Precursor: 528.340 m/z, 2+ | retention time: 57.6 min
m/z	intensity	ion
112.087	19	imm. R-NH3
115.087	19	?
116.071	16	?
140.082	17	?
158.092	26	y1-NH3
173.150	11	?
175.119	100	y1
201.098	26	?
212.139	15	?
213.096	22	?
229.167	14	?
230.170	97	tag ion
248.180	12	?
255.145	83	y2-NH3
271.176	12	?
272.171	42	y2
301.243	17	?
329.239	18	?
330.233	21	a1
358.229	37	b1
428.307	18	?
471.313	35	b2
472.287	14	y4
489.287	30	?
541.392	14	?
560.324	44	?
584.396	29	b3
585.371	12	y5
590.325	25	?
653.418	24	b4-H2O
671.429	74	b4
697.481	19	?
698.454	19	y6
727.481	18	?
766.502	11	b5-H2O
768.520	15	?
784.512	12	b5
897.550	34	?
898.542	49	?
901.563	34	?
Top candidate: [TMT6plex]-QLLSIPR, almost certain, 99%
Calculated mass: 1054.6702 Da | Intensity explained: 57% | Backbone bonds with an ion: 6 of 6 | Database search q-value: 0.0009 | Taxon: Equus caballus | Order taken from the database: none

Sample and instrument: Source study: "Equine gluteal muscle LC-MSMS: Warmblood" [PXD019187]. Sample organism: Equus caballus. Sample conditions: strain: Warmblood; material: gluteus medius muscle; mixed groups: myofibrillar myopathy and control horses in one TMT10 set; extract: RIPA buffer protein extract, tryptic peptides. Proteins were proteolysed with trypsin. Instrument | Q Exactive HF.